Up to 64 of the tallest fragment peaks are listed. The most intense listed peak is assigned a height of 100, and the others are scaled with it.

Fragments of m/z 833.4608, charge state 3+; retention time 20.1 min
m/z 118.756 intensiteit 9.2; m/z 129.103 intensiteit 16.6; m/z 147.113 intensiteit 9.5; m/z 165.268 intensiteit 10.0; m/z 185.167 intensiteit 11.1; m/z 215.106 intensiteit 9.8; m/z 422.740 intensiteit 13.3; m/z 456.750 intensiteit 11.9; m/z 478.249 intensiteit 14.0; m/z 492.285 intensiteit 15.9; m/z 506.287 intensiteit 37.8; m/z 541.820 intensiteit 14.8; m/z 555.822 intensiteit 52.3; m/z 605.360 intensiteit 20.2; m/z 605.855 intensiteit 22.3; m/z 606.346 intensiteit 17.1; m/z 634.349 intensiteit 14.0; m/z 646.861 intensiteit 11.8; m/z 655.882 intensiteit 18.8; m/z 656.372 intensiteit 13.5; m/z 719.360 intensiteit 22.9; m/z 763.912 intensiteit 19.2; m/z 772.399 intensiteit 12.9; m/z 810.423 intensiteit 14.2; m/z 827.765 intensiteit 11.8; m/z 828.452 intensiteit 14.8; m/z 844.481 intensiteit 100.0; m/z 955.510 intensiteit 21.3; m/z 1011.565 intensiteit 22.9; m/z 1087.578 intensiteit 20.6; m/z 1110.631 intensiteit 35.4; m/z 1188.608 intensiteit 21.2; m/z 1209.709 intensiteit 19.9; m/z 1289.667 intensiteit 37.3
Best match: VLKGNRDEVVVTTDQPLGVTTEK - 0.99
Modifications: none | Molecular formula: C107H184N30O38 | Neutral mass: 2497.361 Da | Residues the ladder does not order: V1-E8, P16-L17, G18-V19, T20-E22
Matched peaks: 129.103 = y1-H2O, 147.113 = y1, 185.167 = a2, 422.740 = y8(2+), 456.750 = b8(2+), 478.249 = y4, 506.287 = b9(2+), 555.822 = b10(2+), 605.360 = b11(2+), 634.349 = y6, 646.861 = b12-H2O(2+), 655.882 = b12(2+), 763.912 = b14(2+), 827.765 = parent-NH3(3+), 844.481 = y8, 955.510 = y9-NH3, 1011.565 = b9, 1087.578 = y10, 1110.631 = b10, 1188.608 = y11, 1209.709 = b11, 1289.667 = y12

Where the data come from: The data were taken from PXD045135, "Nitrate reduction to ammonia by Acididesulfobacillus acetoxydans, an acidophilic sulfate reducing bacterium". Sample: Acididesulfobacillus acetoxydans. Sample details: strain: DSM 29876; material: cells; medium: anoxic basal medium with glycerol and yeast extract; time: mid-exponential phase; treatment: sulfate as electron acceptor (20 mM sulfate). Proteolytic enzyme: trypsin. The spectra come from Orbitrap Exploris 480, and fragmentation was by HCD.